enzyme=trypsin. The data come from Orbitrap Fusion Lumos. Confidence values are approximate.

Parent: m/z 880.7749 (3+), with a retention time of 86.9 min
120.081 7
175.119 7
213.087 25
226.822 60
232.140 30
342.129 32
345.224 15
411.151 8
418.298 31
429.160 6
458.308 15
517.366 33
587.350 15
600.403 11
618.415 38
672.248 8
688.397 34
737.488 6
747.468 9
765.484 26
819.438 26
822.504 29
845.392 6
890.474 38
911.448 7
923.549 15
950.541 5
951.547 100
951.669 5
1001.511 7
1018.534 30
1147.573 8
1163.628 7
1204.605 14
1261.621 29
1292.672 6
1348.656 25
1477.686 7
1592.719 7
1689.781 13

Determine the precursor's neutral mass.
The value is 2639.303 Da, the product of (m/z − 1.00728) and 3.

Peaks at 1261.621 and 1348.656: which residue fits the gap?
The match is serine (S): gap 87.035, residue mass 87.032.

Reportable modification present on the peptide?
Yes. The peptide carries the following: a TMTpro tag on the N-terminus.

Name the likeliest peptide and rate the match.
1. [TMTpro]-LVTFGEPDESGGEQAMTELLGR (0.99)

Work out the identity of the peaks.
immonium F at 120.081, y1+ at 175.119, internal PD at 213.087, y2+ at 232.140, internal EPD at 342.129, y3+ at 345.224, b1+ at 418.298, internal PDES at 429.160, y4+ at 458.308, b2+ at 517.366, y5+ at 587.350, b3-H2O+ at 600.403, b3+ at 618.415, y6+ at 688.397, a4+ at 737.488, b4-H2O+ at 747.468, b4+ at 765.484, y7+ at 819.438, b5+ at 822.504, y16++ at 845.392, y8+ at 890.474, a6+ at 923.549, b6+ at 951.547, y9-NH3+ at 1001.511, y9+ at 1018.534, y10+ at 1147.573, b8+ at 1163.628, y11+ at 1204.605, y12+ at 1261.621, b9+ at 1292.672, y13+ at 1348.656, y14+ at 1477.686, y15+ at 1592.719, y16+ at 1689.781

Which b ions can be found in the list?
b1, b2, b3, b4, b5, b6, b8 and b9.

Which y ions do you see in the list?
y1, y2, y3, y4, y5, y6, y7, y8, y9, y10, y11, y12, y13, y14, y15 and y16.

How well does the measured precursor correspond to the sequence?
The calculated m/z is 880.7764, so the error is -1.7 ppm.

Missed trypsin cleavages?
No.